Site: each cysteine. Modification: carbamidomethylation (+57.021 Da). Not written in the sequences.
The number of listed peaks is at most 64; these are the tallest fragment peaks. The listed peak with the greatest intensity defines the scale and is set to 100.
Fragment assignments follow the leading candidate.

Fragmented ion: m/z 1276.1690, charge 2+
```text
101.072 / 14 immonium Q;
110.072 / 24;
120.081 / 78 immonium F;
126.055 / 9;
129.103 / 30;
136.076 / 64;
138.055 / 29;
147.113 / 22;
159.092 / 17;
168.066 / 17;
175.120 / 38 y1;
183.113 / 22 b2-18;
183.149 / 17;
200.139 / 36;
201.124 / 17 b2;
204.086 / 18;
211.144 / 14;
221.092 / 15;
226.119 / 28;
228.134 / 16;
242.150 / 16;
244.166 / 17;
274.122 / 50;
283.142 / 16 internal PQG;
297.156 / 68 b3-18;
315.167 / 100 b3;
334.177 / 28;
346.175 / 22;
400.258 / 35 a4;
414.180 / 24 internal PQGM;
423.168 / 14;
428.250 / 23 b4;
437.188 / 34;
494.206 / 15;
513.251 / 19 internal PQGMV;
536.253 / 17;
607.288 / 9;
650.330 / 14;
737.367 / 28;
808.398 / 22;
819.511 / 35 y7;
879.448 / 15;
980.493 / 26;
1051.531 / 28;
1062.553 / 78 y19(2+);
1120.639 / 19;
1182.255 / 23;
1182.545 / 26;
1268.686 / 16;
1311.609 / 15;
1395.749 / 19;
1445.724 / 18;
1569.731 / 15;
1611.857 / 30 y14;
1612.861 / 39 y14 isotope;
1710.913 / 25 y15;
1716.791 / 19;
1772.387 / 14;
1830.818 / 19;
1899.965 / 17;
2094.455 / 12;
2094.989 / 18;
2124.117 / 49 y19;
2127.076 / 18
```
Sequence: VTNIPQGMVTDQFGMIGLLTFIR
Conf.: 90%
Chemical formula: C115H187N29O32S2
Calculated monoisotopic mass: 2550.3338 Da
Protein's organism: Homo sapiens
Measured neutral mass: 2550.323 Da
Stretches of unproven order: V1-T2, P5-M8, T10-I16, G17-I22

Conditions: Species of origin: Homo sapiens. Experimental condition: material: cells; extract: HLA class I bound peptides (immunoprecipitation); fraction: SCX fraction 3. The peptide ions were fragmented by HCD.